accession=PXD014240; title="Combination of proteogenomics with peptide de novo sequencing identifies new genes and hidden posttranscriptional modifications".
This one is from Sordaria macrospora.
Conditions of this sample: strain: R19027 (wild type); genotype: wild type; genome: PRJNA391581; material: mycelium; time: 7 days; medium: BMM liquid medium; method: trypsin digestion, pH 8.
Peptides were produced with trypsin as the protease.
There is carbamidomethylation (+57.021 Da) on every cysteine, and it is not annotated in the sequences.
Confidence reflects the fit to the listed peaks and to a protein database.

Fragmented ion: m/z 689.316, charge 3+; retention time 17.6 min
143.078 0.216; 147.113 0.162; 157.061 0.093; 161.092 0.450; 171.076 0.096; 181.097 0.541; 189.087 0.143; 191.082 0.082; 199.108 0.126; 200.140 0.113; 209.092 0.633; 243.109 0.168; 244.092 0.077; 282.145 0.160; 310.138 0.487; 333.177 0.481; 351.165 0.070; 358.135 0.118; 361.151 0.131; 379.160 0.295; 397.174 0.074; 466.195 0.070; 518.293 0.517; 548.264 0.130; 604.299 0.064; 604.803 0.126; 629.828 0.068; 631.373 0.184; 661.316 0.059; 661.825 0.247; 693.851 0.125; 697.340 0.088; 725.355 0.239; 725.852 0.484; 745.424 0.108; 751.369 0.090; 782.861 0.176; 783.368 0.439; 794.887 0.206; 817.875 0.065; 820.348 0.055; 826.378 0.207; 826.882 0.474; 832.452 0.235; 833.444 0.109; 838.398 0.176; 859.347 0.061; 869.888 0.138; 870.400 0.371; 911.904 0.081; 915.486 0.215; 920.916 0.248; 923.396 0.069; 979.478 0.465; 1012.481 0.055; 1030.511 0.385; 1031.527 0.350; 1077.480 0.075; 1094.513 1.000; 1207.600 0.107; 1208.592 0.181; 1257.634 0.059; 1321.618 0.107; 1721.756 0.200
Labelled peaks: y1 at 147.11, int. TS-CO at 161.09, int. TS-H2O at 171.08, int. TS at 189.09, a2 at 199.11, b2-H2O at 209.09, int. GAN at 243.11, int. DGA at 244.09, b3-H2O at 310.14, y3 at 333.18, int. DGAN at 358.14, b4-H2O at 397.17, y5 at 518.29, y11^2 at 604.30, y6 at 631.37, y12^2 at 661.32, y14^2 at 725.36, y7 at 745.42, y15^2 at 782.86, y16-NH3^2 at 817.88, y16^2 at 826.38, y8 at 832.45, b9 at 859.35, y17^2 at 869.89, y18-NH3^2 at 911.90, y9-CH4SO at 915.49, y9 at 979.48, y10-CH4SO at 1030.51, y10-NH3 at 1077.48, y10 at 1094.51, y11 at 1207.60, y12-CH4SO at 1257.63, y12 at 1321.62, y17-NH3 at 1721.76
Sequence: EPTSSDGANIDM[Oxidation]SNIGKGEK
Match probability: 99%
Modifications: oxidation on M12
Chemical formula: C82H136N24O36S
Matched intensity: 57%
Bond coverage: 14 of 19
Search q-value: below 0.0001
Protein: Uncharacterized protein (SMACR_07838, A0A8S8ZTI9)
Position in protein: 125-144
Protein's organism: Sordaria macrospora
Measured neutral mass: 2064.926 Da
Order not fixed by the main ion series: E1-T3, G7-A8, G16-K17, G18-E19